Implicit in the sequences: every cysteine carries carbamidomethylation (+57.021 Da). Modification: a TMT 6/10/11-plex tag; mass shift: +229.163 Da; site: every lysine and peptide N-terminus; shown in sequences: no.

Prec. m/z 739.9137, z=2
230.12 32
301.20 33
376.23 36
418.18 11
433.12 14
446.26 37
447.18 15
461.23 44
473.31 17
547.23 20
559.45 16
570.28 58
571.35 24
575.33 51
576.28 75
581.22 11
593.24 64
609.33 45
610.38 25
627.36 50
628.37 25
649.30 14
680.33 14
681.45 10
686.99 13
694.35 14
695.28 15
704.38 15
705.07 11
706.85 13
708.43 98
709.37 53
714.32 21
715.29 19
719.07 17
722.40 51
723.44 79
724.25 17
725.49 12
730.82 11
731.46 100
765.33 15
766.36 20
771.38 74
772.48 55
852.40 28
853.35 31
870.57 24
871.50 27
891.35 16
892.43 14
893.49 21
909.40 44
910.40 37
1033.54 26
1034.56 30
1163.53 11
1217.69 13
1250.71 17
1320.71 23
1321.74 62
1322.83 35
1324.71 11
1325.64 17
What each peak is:
y1 376.23
y2 473.31
y3 570.28
y4 627.36
y5 714.32
y6 771.38
y7 870.57
y8 1033.54
b2 446.26
b4 708.43
b5 765.33
b6 852.40
b7 909.40
b7-H2O 891.35
a2 418.18
a3 581.22
a4 680.33
b3 or y4-H2O 609.33
parent-H2O²⁺ 730.82
b2+i 447.18
y3+i 571.35
y4+i 628.37
b4+i 709.37
Hits:
- SEYVGSGPPK - very high
PTMs: only the fixed ones
Formula: C61[13C]8H109N13[15N]2O20
Theoretical neutral mass: 1477.8182 Da
Intensity explained: 39%
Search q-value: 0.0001
From protein: Phosphatidylethanolamine-binding protein 1 (Pebp1, P31044)
Species: Rattus norvegicus
Measured neutral mass: 1477.813 Da
Peptide ends: one end was not made by the enzyme

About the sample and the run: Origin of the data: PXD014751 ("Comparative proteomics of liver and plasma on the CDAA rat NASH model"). In terms of species, the sample is from Rattus norvegicus. Sample details: strain: Han Wistar (RjHan:WI); time: 12 weeks on diet; diet: CDAA and CSAA animals mixed in one TMT plex. Proteolysis: trypsin. Mass spectrometer Orbitrap Fusion Lumos, fragmentation CID. The fragment scans are low resolution (about ±0.5 m/z).